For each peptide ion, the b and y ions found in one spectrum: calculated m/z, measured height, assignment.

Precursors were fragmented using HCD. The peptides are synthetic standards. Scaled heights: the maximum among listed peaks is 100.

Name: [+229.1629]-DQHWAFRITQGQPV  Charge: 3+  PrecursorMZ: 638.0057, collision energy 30
118.086 1 y1
215.139 98 y2
305.661 4 b3^2
345.197 8 b1
398.701 5 b4^2
434.219 3 b5^2
473.256 4 b2
585.804 4 b7^2
610.315 10 b3
642.346 2 b8^2
692.870 4 b9^2
756.899 8 b10^2
785.410 22 b11^2
849.439 100 b12^2
1116.616 1 y10

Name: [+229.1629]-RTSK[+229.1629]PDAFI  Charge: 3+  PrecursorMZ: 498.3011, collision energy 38
132.102 35 y1
193.639 6 b1^2
279.170 29 y2
460.276 24 y6^2
466.308 24 b4^2
572.348 100 b6^2
607.867 41 b7^2
681.401 18 b8^2

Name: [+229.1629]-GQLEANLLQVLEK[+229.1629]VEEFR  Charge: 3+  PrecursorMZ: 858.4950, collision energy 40
175.119 27 y1
287.192 15 b1
322.187 47 y2
415.250 44 b2
451.230 14 y3
518.803 8 y6^2
528.334 31 b3
580.273 10 y4
583.324 3 y7^2
639.866 6 y8^2
657.377 63 b4
679.341 10 y5
689.401 4 y9^2
728.414 40 b5
753.430 5 y10^2
809.972 5 y11^2
842.457 100 b6
866.514 2 y12^2
923.535 2 y13^2
948.072 4 b13^2
955.541 41 b7
959.054 3 y14^2
997.606 2 b14^2
1023.575 3 y15^2
1036.599 12 y6
1062.127 2 b15^2
1068.625 16 b8
1080.117 1 y16^2
1126.649 3 b16^2
1165.641 13 y7
1196.684 10 b9
1200.183 5 b17^2
1278.725 19 y8
1295.752 3 b10
1377.794 14 y9
1408.836 2 b11
1505.853 12 y10
1537.879 2 b12
1618.937 7 y11
1732.021 1 y12
1846.064 1 y13

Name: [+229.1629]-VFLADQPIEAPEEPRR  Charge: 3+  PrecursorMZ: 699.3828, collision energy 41
175.119 42 y1
214.640 21 y3^2
279.161 6 y4^2
329.239 33 b1
331.220 10 y2
392.209 15 y6^2
427.728 25 y7^2
428.273 23 y3
476.307 51 b2
548.791 2 y9^2
557.315 3 y4
589.391 67 b3
597.317 9 y10^2
660.428 47 b4
775.455 100 b5
783.411 21 y6
854.448 16 y7
903.514 62 b6
983.490 14 y8
1096.575 6 y9
1193.627 9 y10
1242.693 13 b9

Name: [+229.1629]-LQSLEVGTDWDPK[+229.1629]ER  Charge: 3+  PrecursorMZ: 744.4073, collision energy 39
175.119 14 y1
304.162 1 y2
343.254 11 b1
379.740 100 y4^2
437.253 1 y5^2
471.313 9 b2
530.293 10 y6^2
558.345 9 b3
666.841 1 y9^2
671.429 6 b4
716.375 2 y10^2
758.472 16 y4
800.472 13 b5
899.540 3 b6
956.561 1 b7
1059.578 1 y6
1172.636 3 b9

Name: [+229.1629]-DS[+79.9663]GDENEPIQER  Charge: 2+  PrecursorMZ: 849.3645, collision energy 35
175.119 61 y1
304.162 11 y2
345.197 66 b1
432.220 22 y3
512.195 12 b2
545.304 3 y4
642.357 100 y5
684.244 20 b4
771.400 13 y6
813.286 8 b5
885.442 20 y7
927.329 10 b6
1014.485 49 y8
1056.372 22 b7
1129.512 5 y9
1186.533 40 y10
1353.532 4 y11

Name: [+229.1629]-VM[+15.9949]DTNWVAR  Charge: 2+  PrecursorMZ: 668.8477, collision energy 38
175.119 85 y1
246.156 12 y2
329.239 40 b1
345.224 7 y3
531.304 8 y4
591.301 11 b3
645.347 23 y5
746.394 100 y6
806.392 33 b5
861.421 18 y7
992.471 15 b6

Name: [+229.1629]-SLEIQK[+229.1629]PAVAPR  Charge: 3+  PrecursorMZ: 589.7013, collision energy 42
175.119 51 y1
257.161 2 y5^2
272.172 30 y2
317.202 44 b1
343.209 23 y3
430.286 31 b2
442.277 9 y4
484.316 9 y7^2
513.314 11 y5
548.345 11 y8^2
559.329 100 b3
579.368 88 b6^2
604.887 16 y9^2
610.367 93 y6
627.895 11 b7^2
663.413 58 b8^2
669.409 10 y10^2
672.413 38 b4
712.948 25 b9^2
725.951 9 y11^2
748.466 7 b10^2
800.472 36 b5
967.625 11 y7
1095.684 11 y8
1208.768 9 y9
1337.810 5 y10

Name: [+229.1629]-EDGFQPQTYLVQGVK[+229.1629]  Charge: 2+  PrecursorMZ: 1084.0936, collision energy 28
359.213 10 b1
376.276 47 y1
474.240 62 b2
475.344 6 y2
531.261 8 b3
532.366 28 y3
660.424 34 y4
678.330 22 b4
681.403 7 y10^2
759.493 18 y5
806.388 100 b5
872.577 12 y6
1031.500 13 b7
1035.640 10 y7
1132.547 7 b8
1136.688 11 y8
1295.611 10 b9
1361.799 77 y10
1408.695 12 b10
1489.858 7 y11
1507.763 14 b11
1635.822 6 b12
1693.948 13 y13
1791.911 5 b14

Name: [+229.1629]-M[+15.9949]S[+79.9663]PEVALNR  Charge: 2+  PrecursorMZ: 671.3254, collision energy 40
175.119 69 y1
289.162 11 y2
377.206 11 b1
402.246 10 y3
473.283 23 y4
544.204 3 b2
572.352 38 y5
701.394 5 y6
770.299 6 b4
798.447 100 y7
965.445 2 y8

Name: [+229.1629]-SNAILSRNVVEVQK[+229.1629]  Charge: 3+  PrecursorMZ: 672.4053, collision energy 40
317.202 20 b1
376.276 100 y1
431.245 24 b2
486.295 25 b7^2
502.282 57 b3
504.334 69 y2
543.317 17 b8^2
592.851 11 b9^2
600.867 3 y8^2
603.403 52 y3
615.366 87 b4
642.385 17 b10^2
700.925 9 y10^2
706.907 48 b11^2
728.450 53 b5
732.445 55 y4
756.441 20 b12^2
757.467 8 y11^2
792.985 9 y12^2
815.482 17 b6
820.470 26 b13^2
831.514 42 y5
850.007 10 y13^2
1044.625 18 y7
1184.695 7 b9
1412.806 12 b11
1639.933 7 b13

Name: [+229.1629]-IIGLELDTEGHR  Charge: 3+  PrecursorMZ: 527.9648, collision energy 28
175.119 9 y1
185.103 2 y3^2
249.625 2 y4^2
300.148 21 y5^2
312.178 3 y2
343.254 7 b1
357.662 14 y6^2
369.199 32 y3
414.204 25 y7^2
456.338 9 b2
478.725 7 y8^2
498.242 26 y4
513.360 60 b3
535.267 2 y9^2
599.290 45 y5
626.444 65 b4
704.388 3 b11^2
714.317 73 y6
755.486 100 b5
827.401 27 y7
868.570 7 b6
956.443 6 y8
983.597 9 b7

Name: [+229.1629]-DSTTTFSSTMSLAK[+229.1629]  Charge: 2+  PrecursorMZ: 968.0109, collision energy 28
345.197 53 b1
376.276 100 y1
432.229 20 b2
447.313 56 y2
533.277 26 b3
560.397 21 y3
634.325 34 b4
647.429 37 y4
735.372 40 b5
778.469 19 y5
879.517 20 y6
882.441 40 b6
966.549 32 y7
969.473 28 b7
1053.581 55 y8
1056.505 8 b8
1157.552 9 b9
1200.650 26 y9
1301.697 13 y10
1402.745 12 y11
1488.709 7 b12
1559.746 8 b13
1590.825 8 y13